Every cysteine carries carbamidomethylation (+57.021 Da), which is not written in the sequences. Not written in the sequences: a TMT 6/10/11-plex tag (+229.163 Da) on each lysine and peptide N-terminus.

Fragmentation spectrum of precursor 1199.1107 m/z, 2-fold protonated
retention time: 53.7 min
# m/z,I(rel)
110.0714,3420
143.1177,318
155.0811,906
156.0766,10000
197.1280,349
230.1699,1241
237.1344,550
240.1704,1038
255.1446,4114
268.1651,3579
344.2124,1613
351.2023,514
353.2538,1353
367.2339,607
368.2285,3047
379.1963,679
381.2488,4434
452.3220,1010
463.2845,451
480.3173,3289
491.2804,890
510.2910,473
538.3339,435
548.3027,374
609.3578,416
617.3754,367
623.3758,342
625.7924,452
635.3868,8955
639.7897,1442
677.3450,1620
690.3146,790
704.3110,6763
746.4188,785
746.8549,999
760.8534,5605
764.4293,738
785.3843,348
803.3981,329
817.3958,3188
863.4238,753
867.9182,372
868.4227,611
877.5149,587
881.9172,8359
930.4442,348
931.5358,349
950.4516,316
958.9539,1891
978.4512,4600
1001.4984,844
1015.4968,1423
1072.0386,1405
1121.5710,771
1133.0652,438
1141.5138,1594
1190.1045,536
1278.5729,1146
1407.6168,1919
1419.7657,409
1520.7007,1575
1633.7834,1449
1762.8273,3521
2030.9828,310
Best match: NFGEWDYHEILEPGILVH (confidence 99%)
Modified residues: only the fixed ones | Formula: C110[13C]4H162N25[15N]O31 | Calculated monoisotopic mass: 2396.2004 Da | Share of listed intensity explained: 87% | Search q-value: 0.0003 | Protein's organism: Oceanidesulfovibrio marinus | Specificity: one end was not made by the enzyme
Peak annotations: 156.0766: y1 +H | 255.1446: y2 +V | 368.2285: y3 +L | 538.3339: y5 +GI | 635.3868: y6 +P | 764.4293: y7 +E | 877.5149: y8 +L | 1419.7657: y12 | 344.2124: b1 +N | 491.2804: b2 +F | 548.3027: b3 +G | 677.3450: b4 +E | 863.4238: b5 +W | 978.4512: b6 +D | 1141.5138: b7 +Y | 1278.5729: b8 +H | 1407.6168: b9 +E | 704.3110: b9²⁺ | 1520.7007: b10 +I | 760.8534: b10²⁺ | 1633.7834: b11 +L | 817.3958: b11²⁺ | 1762.8273: b12 +E | 881.9172: b12²⁺ | 930.4442: b13²⁺ +P | 958.9539: b14²⁺ +G | 1015.4968: b15²⁺ +I | 1072.0386: b16²⁺ +L | 1121.5710: b17²⁺ +V | 237.1344: y2-H2O | 746.4188: y7-H2O | 463.2845: a2 | 950.4516: a6 | 1190.1045: precursor-H2O²⁺ | 155.0811: int(PG) | 268.1651: int(PGI) | 381.2488: int(PGIL) | 480.3173: int(PGILV) | 110.0714: imm H | 230.1699: intact tag

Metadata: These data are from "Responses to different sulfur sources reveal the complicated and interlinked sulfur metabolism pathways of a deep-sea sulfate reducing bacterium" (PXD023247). This sample is of Oceanidesulfovibrio marinus origin. Conditions of this sample: run type: fraction series; strain: CS1; material: cells. Digestion enzyme: trypsin. Spectra from Q Exactive Plus, fragmentation method HCD.